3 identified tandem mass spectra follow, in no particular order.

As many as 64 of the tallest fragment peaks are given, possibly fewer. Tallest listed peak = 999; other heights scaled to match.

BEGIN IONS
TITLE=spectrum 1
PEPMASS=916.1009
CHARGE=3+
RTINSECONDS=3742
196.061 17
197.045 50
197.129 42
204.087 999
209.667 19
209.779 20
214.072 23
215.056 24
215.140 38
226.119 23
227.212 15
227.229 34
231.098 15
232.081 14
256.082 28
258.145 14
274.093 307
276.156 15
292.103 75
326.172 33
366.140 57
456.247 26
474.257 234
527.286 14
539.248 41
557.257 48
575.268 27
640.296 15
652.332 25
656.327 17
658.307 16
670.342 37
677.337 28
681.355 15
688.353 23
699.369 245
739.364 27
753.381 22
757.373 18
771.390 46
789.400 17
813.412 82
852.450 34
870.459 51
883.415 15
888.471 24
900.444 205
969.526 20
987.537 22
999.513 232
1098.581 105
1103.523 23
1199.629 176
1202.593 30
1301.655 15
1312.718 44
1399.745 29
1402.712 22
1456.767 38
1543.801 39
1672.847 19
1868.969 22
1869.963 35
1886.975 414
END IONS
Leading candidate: LTESGSLTVVSNPQPTEK and O-linked sugar of composition HexNAc2Hex1NeuAc1 (+859.307 Da), position not fixed by the fragments
Confidence in the match: 0.90
What each peak is:
- b2-18, 197.129
- HexNAc oxonium, 204.087
- b2, 215.140
- internal-PQ, 226.119
- internal-TE, 231.098
- y2-18, 258.145
- NeuAc-H2O oxonium, 274.093
- y2, 276.156
- NeuAc oxonium, 292.103
- b3-18, 326.172
- HexHexNAc oxonium, 366.140
- y4-18, 456.247
- y4, 474.257
- b6-18, 557.257
- b6, 575.268
- b7-18, 670.342
- y6-18, 681.355
- b7, 688.353
- y6, 699.369
- b8-18, 771.390
- b8, 789.400
- y7, 813.412
- b9-18, 870.459
- y8-17, 883.415
- b9, 888.471
- y8, 900.444
- b10-18, 969.526
- b10, 987.537
- y9, 999.513
- y10, 1098.581
- y11, 1199.629
- y12, 1312.718
- y13, 1399.745
- y14, 1456.767
- y15, 1543.801
- y16, 1672.847
- Y0, 1886.975

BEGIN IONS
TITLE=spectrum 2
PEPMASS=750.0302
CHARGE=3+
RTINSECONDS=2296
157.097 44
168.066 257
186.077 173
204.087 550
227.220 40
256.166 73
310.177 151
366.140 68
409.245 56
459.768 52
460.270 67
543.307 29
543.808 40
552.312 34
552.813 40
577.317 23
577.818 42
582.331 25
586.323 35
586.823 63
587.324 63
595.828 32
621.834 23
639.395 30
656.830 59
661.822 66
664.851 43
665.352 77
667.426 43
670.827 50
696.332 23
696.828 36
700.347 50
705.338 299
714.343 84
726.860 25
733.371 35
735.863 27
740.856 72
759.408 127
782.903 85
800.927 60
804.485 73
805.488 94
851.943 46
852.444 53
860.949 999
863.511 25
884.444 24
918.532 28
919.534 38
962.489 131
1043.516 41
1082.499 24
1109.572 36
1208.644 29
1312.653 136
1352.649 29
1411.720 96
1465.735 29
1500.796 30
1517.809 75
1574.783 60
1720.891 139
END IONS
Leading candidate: GVVINRPN[+730.2644]GSDVYK
Confidence in the match: 0.90
Mods: an N-glycan of composition HexNAc2Hex2 on N8 | Monoisotopic mass: 2247.0642 Da | Precursor error: +2.0 ppm | Intensity explained: 54% | Protein's organism: Danio rerio | Order taken from the database: G1-V2, I4-R6, P7-D11, Y13-K14
What each peak is:
- b2, 157.097
- HexNAc-2H2O oxonium, 168.066
- HexNAc-H2O oxonium, 186.077
- HexNAc oxonium, 204.087
- b3, 256.166
- y2, 310.177
- HexHexNAc oxonium, 366.140
- y3, 409.245
- b6, 639.395
- Y0(2+), 759.408
- Y1(2+), 860.949
- Y2(2+), 962.489
- Y3(2+), 1043.516
- b11, 1109.572
- b12, 1208.644
- Y0, 1517.809
- Y1, 1720.891

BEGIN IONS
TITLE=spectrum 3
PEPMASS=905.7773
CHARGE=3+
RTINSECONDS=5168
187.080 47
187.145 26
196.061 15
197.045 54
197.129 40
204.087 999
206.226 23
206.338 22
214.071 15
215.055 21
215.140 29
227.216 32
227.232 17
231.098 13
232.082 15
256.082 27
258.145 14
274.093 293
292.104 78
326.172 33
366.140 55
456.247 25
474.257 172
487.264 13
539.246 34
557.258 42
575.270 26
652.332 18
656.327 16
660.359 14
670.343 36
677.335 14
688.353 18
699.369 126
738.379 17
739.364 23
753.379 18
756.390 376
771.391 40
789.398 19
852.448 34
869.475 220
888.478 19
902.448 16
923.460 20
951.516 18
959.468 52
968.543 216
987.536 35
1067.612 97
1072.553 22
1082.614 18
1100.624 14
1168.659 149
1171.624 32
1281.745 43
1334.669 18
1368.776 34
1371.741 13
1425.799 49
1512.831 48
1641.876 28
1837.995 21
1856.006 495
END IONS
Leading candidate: LTESGSLTVVLGPQPTEK + O-linked sugar of composition HexNAc2Hex1NeuAc1 (+859.307 Da) (site open)
Confidence in the match: 0.90
What each peak is:
- a2, 187.145
- b2-18, 197.129
- HexNAc oxonium, 204.087
- b2, 215.140
- internal-TE, 231.098
- y2-18, 258.145
- NeuAc-H2O oxonium, 274.093
- NeuAc oxonium, 292.104
- b3-18, 326.172
- HexHexNAc oxonium, 366.140
- y4-18, 456.247
- y4, 474.257
- b6-18, 557.258
- b6, 575.270
- a7, 660.359
- b7-18, 670.343
- b7, 688.353
- y6, 699.369
- y7-18, 738.379
- y7-17, 739.364
- y7, 756.390
- b8-18, 771.391
- b8, 789.398
- y8-17, 852.448
- y8, 869.475
- b9, 888.478
- y9-17, 951.516
- y9, 968.543
- b10, 987.536
- y10, 1067.612
- b11-18, 1082.614
- b11, 1100.624
- y11, 1168.659
- y12, 1281.745
- y13, 1368.776
- y14, 1425.799
- y15, 1512.831
- y16, 1641.876
- Y0, 1856.006

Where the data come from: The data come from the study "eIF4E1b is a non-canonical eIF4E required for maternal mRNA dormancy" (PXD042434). The sample analysed here came from Danio rerio. Digestion enzyme: trypsin. Method used for fragmentation: HCD.